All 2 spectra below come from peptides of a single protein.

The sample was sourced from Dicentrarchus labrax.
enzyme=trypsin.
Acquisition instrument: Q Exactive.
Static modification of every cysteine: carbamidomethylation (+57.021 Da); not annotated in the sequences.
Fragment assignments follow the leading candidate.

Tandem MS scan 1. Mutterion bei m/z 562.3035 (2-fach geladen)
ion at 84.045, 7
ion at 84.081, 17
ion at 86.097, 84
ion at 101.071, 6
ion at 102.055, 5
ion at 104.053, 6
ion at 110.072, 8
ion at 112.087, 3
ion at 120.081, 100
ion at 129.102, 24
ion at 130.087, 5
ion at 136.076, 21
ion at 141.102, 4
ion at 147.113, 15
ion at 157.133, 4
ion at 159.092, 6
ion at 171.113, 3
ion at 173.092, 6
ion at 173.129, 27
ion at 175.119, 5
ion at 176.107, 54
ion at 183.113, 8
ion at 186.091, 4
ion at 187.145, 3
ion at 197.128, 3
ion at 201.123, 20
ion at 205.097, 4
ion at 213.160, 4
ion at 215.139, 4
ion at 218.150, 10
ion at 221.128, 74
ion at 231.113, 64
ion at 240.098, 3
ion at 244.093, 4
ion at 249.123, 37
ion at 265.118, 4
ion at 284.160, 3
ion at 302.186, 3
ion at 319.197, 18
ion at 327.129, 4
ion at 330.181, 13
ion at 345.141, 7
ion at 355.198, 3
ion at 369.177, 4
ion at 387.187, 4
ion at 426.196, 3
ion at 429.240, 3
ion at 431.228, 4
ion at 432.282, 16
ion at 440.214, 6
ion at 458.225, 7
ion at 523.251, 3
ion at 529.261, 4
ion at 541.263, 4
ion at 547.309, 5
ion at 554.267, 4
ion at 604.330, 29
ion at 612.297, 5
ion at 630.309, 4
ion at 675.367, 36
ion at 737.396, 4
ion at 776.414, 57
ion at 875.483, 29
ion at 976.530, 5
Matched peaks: {"84.081": "K-NH3 immonium", "86.097": "L/I immonium", "120.081": "F immonium", "129.102": "y1-H2O", "130.087": "y1-NH3", "147.113": "y1", "173.092": "int TA", "187.145": "int LT-CO", "197.128": "int LT-H2O", "201.123": "y2-NH3", "215.139": "int LT", "218.150": "y2", "221.128": "a2", "231.113": "b2-H2O", "244.093": "int AGD", "249.123": "b2", "319.197": "y3", "330.181": "b3-H2O", "345.141": "int TAGD", "387.187": "int GDLT", "429.240": "y9-H2O^2", "431.228": "b4-H2O", "432.282": "y4", "547.309": "y5", "604.330": "y6", "675.367": "y7", "776.414": "y8", "875.483": "y9", "976.530": "y10"}
Match: FTVTAGDLTAK
Certainty: confident

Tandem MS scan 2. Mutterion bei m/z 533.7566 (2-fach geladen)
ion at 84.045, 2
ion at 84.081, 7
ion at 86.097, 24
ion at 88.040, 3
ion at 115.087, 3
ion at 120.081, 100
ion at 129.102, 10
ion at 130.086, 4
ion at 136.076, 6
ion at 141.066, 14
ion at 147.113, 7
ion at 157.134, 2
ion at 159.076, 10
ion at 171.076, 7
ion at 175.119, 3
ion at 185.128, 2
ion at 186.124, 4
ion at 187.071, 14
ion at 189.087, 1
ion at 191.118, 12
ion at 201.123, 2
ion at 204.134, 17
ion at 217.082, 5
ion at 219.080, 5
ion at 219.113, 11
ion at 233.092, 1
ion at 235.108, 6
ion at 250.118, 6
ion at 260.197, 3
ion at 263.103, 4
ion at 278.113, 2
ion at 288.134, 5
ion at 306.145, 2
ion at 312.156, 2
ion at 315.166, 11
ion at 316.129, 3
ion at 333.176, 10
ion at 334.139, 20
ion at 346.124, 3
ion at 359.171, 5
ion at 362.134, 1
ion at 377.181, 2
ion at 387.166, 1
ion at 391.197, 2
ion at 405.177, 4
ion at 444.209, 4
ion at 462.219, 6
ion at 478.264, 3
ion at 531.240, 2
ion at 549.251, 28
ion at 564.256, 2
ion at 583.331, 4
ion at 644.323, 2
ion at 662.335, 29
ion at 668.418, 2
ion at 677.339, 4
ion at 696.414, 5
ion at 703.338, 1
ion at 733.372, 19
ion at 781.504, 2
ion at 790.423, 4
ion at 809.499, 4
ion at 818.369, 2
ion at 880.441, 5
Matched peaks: {"84.045": "E-H2O immonium", "84.081": "K-NH3 immonium", "86.097": "L/I immonium", "88.040": "D immonium", "120.081": "F immonium", "129.102": "y1-H2O", "130.086": "y1-NH3", "147.113": "y1", "157.134": "int AL-CO", "159.076": "a2", "185.128": "int AL", "186.124": "y2-H2O", "187.071": "b2", "189.087": "int SE-CO", "191.118": "int FA-CO", "201.123": "int LS", "204.134": "y2", "217.082": "int SE", "219.113": "int FA", "235.108": "int DF-CO", "263.103": "int DF", "306.145": "a3", "315.166": "y3-H2O", "316.129": "b3-H2O", "333.176": "y3", "334.139": "b3", "346.124": "int SEE", "377.181": "a4", "387.166": "b4-H2O", "405.177": "b4", "444.209": "y4-H2O", "462.219": "y4", "531.240": "y5-H2O", "549.251": "y5", "644.323": "y6-H2O", "662.335": "y6", "733.372": "y7", "880.441": "y8"}
Match: ADFALSEEGK
Certainty: confident

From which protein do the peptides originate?
Protein disulfide-isomerase (pdia2, A0A8C4IP19).

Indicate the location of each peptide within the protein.
ADFALSEEGK (262-271), FTVTAGDLTAK (377-387).

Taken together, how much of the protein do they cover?
3% of the protein: 21 of 606 residues.